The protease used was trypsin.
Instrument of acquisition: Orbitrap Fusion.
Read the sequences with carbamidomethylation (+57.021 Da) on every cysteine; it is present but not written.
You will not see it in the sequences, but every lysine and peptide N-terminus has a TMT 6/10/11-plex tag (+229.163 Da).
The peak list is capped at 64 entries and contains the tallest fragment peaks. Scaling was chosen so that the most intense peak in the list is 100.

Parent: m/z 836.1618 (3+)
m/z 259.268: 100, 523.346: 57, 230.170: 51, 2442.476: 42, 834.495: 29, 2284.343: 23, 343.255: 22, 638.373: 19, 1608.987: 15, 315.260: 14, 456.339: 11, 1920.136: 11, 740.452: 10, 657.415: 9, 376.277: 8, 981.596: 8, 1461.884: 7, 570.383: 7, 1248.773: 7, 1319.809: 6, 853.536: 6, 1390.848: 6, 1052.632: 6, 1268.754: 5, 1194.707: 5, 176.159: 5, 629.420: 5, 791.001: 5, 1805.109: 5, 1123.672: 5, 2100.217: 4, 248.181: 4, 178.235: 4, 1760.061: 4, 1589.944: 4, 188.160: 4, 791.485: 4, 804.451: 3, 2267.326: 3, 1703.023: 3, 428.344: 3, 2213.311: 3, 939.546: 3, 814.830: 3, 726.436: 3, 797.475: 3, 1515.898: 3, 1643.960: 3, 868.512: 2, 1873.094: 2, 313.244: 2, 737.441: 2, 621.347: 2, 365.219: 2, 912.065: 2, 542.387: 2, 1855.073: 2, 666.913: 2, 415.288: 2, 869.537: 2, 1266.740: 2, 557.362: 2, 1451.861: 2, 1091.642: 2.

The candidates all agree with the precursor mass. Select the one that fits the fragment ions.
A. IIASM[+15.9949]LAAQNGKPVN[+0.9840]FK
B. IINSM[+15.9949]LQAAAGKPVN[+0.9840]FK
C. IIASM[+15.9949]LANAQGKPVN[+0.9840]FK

B

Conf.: very strong, 99%
Fragment ions: 230.170 cleaved tag, 315.260 a1, 343.255 b1, 376.277 y1, 428.344 a2, 456.339 b2, 523.346 y2, 542.387 a3, 557.362 internal AAGK, 570.383 b3, 621.347 y3-NH3, 629.420 a4, 638.373 y3, 657.415 b4, 737.441 y4, 740.452 b5-CH4SO, 804.451 b5, 814.830 prec-CH4SO^3, 834.495 y5, 853.536 b6-CH4SO, 981.596 b7-CH4SO, 1052.632 b8-CH4SO, 1123.672 b9-CH4SO, 1194.707 b10-CH4SO, 1248.773 y7, 1319.809 y8, 1390.848 y9, 1461.884 y10, 1589.944 y11, 1608.987 b12-CH4SO, 1703.023 y12, 1805.109 b14-CH4SO, 1873.094 y14-CH4SO, 1920.136 b15-CH4SO, 2100.217 y16-CH4SO